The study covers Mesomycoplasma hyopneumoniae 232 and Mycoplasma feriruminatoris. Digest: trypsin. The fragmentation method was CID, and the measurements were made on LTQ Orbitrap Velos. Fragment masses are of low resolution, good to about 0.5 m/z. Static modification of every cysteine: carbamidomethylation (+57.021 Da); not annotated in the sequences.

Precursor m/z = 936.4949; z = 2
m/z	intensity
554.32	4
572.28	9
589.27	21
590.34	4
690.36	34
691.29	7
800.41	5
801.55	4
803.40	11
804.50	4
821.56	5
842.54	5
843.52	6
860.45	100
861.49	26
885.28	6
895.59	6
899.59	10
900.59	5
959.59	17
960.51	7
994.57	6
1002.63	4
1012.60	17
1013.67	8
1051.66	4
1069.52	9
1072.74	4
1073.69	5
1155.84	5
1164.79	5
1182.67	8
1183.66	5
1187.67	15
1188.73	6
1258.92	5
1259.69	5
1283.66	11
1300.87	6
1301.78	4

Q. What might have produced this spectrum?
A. EITDIIDLVGLTGNENR (90%)

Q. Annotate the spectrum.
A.
* 589.27 = y5
* 690.36 = y6
* 803.40 = y7
* 860.45 = y8
* 959.59 = y9
* 1072.74 = y10
* 1187.67 = y11
* 572.28 = b5
* 800.41 = b7
* 1012.60 = b9
* 1069.52 = b10
* 1182.67 = b11
* 842.54 = y8-18
* 554.32 = b5-18
* 895.59 = b8-18
* 994.57 = b9-18
* 1051.66 = b10-18
* 1164.79 = b11-18
* 1283.66 = b12 or y12-17
* 590.34 = y5 isotope
* 691.29 = y6 isotope
* 804.50 = y7 isotope
* 861.49 = y8 isotope
* 960.51 = y9 isotope
* 1013.67 = b9 isotope
* 1183.66 = b11 isotope
* 1188.73 = y11 isotope